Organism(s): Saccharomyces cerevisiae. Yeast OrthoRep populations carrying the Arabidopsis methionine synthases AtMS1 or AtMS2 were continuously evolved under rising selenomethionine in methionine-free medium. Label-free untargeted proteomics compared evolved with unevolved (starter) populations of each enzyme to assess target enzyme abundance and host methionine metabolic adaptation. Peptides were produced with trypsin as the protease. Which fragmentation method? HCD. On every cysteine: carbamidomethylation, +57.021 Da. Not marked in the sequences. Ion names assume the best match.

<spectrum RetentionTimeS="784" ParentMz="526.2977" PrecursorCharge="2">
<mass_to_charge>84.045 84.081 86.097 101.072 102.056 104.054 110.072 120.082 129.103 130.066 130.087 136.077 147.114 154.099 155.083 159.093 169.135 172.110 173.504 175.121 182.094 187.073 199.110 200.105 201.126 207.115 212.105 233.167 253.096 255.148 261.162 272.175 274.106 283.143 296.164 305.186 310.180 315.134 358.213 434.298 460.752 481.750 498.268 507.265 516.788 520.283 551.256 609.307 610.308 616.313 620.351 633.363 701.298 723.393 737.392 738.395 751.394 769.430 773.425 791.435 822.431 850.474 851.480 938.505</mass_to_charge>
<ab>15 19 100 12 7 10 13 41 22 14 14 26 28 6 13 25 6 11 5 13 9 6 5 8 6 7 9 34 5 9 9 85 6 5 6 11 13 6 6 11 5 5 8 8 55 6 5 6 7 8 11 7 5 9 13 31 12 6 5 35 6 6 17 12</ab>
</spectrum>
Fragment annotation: 86.097: immonium L/I; 120.082: immonium F; 791.435: y9; 233.167: a2; 147.114: y1; 129.103: y1-H2O; 84.081: immonium K-NH3; 130.087: y1-NH3; 938.505: y10; 305.186: y3; 261.162: b2; 616.313: b7-H2O; 633.363: y7; 773.425: y9-H2O; 460.752: y10-H2O²⁺
Ranked matches:
1. IFGTGGTIASK: confident
Formula: C47H78N12O15 | Calculated monoisotopic mass: 1050.5710 Da | Mass error: +9.4 ppm | Explained intensity: 37% | Backbone bonds with an ion: 5 of 10 | Protein: L-asparaginase 2-3 (ASP3-3, P0CX78) | Location: 37-47 | Neutral mass: 1050.581 Da